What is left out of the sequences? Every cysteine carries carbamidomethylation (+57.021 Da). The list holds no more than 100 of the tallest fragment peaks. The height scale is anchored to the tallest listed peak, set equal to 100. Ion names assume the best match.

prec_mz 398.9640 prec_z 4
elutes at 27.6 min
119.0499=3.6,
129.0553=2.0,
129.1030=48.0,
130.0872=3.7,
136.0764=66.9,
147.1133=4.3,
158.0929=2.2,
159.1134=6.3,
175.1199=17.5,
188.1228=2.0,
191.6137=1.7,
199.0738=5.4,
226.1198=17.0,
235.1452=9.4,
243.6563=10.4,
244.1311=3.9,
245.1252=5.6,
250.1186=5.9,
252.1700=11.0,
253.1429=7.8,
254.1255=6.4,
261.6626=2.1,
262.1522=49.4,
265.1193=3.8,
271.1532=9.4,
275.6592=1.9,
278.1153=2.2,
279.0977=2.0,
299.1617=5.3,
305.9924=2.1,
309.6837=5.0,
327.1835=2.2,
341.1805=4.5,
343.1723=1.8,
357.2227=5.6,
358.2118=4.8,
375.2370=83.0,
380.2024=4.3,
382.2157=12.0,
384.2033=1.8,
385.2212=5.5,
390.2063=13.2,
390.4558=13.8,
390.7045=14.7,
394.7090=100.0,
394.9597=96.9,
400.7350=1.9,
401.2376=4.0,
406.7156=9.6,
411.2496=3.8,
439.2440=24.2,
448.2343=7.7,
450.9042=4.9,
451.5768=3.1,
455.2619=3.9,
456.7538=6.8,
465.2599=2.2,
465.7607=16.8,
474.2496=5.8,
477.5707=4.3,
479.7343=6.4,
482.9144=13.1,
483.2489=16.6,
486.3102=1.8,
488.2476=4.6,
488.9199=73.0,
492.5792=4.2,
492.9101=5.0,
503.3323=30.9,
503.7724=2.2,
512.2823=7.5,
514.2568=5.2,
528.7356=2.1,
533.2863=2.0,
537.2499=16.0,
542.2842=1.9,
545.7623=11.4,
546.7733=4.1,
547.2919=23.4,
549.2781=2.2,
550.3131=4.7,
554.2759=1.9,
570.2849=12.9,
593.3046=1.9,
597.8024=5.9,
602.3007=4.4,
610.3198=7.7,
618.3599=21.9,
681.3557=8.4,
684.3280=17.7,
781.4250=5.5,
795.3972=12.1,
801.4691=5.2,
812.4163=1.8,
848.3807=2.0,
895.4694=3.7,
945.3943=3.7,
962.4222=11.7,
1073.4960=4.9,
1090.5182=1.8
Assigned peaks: y1 175.1199; y2 262.1522; y3 375.2370; y3(2+) 188.1228; y4 503.3323; y4(2+) 252.1700; y5 618.3599; y5(2+) 309.6837; y6 781.4250; y7 895.4694; y7(2+) 448.2343; y7(3+) 299.1617; y9(2+) 549.2781; y10(2+) 597.8024; y11(3+) 450.9042; y12(3+) 488.9199; b7 812.4163; b7(2+) 406.7156; b8(2+) 488.2476; b9 1090.5182; b9(2+) 545.7623; y1-NH3 158.0929; y2-NH3 245.1252; y3-H2O 357.2227; y3-NH3 358.2118; y4-NH3 486.3102; y4-NH3(2+) 243.6563; b2-NH3 226.1198; b3-NH3(2+) 191.6137; b5-NH3 550.3131; b5-NH3(2+) 275.6592; b6-NH3 681.3557; b6-NH3(2+) 341.1805; b7-NH3 795.3972; b8-NH3(2+) 479.7343; b9-NH3 1073.4960; b9-NH3(2+) 537.2499; precursor-NH3(4+) 394.7090; int DK 244.1311; int NY-CO 250.1186; int NR 271.1532; int NY 278.1153; int YD 279.0977; int NRPA 439.2440; imm(Y) 136.0764; precursor-NH3(4+)+i 394.9597
Putative peptide: KNRPAMNYDKLSR, 99%
Chemical formula: C67H113N23O20S | Calculated monoisotopic mass: 1591.8253 Da | Precursor error: +1.0 ppm | Share of listed intensity explained: 67% | Cleavages seen: 11 of 12 | Precursor neutral mass: 1591.827 Da | Residues the ladder does not order: A5-M6

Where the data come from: Source organism: Homo sapiens. The peptide ions were fragmented by HCD.